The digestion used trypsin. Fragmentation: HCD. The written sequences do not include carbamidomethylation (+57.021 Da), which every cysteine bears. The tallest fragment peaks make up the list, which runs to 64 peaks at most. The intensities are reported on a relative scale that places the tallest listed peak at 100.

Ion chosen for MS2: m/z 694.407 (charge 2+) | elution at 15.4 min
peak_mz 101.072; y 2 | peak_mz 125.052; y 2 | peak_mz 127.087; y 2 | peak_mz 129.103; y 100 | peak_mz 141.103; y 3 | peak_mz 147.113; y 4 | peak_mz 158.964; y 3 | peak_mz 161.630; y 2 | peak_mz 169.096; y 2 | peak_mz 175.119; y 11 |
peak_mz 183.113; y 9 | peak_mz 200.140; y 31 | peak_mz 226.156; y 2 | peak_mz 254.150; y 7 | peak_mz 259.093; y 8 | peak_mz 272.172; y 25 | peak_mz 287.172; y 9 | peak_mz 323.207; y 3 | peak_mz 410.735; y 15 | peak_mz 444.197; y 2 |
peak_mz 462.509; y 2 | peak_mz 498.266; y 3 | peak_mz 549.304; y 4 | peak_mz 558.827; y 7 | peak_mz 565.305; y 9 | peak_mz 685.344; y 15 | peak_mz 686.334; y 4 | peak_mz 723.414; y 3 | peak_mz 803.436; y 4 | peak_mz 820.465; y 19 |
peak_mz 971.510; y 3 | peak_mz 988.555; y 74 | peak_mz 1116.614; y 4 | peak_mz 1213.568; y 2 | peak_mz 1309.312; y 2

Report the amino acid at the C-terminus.
Arginine, written R.

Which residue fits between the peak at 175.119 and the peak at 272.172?
The residue mass of proline (P) is 97.053, which matches the gap of 97.053.

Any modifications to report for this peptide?
No reportable modification.

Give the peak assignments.
141.103 -> PA-28 internal | 169.096 -> PA internal | 175.119 -> y1 | 183.113 -> b2-18 | 200.140 -> AK internal | 226.156 -> KP internal | 254.150 -> b3-18 | 272.172 -> y2 | 287.172 -> SAK internal | 323.207 -> PPK internal | 410.735 -> y7^2+ | 498.266 -> y4 | 549.304 -> PPKPE internal | 558.827 -> b11^2+ | 723.414 -> y6 | 803.436 -> y7-17 | 820.465 -> y7 | 988.555 -> y9

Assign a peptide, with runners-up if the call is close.
LSAKPAPPKPEPR [very high]